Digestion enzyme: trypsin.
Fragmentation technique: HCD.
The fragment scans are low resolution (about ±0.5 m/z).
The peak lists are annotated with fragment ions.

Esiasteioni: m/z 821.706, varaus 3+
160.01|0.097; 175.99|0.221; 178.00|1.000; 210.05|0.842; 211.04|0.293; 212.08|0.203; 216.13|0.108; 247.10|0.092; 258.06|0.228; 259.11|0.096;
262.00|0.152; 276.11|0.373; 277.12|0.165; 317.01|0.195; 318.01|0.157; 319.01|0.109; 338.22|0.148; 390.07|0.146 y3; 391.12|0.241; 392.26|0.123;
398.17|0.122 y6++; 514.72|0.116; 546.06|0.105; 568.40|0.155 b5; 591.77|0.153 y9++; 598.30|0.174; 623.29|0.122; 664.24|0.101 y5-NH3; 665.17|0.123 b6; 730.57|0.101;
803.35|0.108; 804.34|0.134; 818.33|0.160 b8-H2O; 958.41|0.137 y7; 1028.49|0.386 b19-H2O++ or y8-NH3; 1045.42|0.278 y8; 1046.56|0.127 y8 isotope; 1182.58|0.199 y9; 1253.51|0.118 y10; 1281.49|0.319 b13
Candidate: [+57.0215]-RPGAEPGNEGSTAHSYNQYSQR (speculative); else RPGAE[+57.0215]PGNEGSTAHSYNQYSQR (speculative)
These differ only in where the modification sits.
Measured neutral mass: 2462.096 Da